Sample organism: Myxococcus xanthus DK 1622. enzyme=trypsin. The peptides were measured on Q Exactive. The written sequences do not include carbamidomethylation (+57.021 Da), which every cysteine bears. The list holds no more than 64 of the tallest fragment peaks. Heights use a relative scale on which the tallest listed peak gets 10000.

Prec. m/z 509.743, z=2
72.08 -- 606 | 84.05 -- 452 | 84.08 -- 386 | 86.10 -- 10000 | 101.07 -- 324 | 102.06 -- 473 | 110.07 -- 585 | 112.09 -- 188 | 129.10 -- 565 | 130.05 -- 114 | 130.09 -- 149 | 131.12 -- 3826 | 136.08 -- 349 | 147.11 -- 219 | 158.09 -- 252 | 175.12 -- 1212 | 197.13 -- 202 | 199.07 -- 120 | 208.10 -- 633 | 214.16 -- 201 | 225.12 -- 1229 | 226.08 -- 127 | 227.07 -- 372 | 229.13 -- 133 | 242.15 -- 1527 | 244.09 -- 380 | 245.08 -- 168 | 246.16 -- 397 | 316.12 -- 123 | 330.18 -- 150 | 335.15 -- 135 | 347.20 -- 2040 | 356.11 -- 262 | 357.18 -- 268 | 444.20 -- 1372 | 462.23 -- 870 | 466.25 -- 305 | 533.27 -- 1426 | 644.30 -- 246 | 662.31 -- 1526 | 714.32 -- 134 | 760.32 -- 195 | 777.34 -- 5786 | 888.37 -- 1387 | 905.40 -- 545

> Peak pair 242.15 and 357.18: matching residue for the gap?
Difference 115.03, in line with aspartate (D) (residue mass 115.03).

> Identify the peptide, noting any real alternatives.
LQDEADTAR
Probability correct: 99%

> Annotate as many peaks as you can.
y1+	175.12
y2+	246.16
y3+	347.20
y4+	462.23
y5+	533.27
y6+	662.31
y7+	777.34
y8+	905.40
b2+	242.15
b3+	357.18
y1-NH3+	158.09
y2-NH3+	229.13
y3-NH3+	330.18
y6-H2O+	644.30
y7-NH3+	760.32
y8-NH3+	888.37
y8-H2O++	444.20
b2-NH3+	225.12
a2+	214.16
int. DE-H2O	227.07
int. QD	244.09
int. DE	245.08
int. DEA	316.12
Imm-E-H2O	84.05
Imm-L/I	86.10
Imm-Q	101.07
Imm-E	102.06
Imm-R-NH3	112.09